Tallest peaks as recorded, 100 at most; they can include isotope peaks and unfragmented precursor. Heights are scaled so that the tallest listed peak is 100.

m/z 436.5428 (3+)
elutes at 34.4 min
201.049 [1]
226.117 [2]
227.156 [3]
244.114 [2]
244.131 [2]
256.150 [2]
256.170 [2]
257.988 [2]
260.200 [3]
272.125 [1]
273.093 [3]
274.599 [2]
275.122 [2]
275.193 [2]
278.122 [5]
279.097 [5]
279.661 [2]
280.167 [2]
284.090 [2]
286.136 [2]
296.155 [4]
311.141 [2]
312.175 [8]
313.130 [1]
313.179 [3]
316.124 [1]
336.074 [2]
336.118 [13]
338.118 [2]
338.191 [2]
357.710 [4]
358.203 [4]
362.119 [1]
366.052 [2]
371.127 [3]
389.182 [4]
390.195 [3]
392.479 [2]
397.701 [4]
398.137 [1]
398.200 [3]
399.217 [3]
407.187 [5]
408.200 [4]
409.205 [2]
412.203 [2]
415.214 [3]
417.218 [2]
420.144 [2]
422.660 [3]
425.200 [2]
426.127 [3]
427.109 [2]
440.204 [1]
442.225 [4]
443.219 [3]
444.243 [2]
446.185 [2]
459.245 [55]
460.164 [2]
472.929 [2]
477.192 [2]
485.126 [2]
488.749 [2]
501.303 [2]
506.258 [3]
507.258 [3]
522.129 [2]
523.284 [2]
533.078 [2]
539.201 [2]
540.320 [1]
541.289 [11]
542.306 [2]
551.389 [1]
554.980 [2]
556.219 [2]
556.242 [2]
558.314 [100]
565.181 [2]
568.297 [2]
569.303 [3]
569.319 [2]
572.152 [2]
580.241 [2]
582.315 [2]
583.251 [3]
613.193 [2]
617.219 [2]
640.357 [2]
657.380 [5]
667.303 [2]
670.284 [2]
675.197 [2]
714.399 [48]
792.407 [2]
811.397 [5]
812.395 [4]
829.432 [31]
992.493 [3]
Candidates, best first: unidentified

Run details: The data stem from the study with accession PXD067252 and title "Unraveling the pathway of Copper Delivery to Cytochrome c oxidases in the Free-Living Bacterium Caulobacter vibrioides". Biological source: Caulobacter vibrioides NA1000. Sample conditions: strain: NA1000; material: whole cells. Peptides were produced with trypsin as the protease. The instrument used was timsTOF Pro.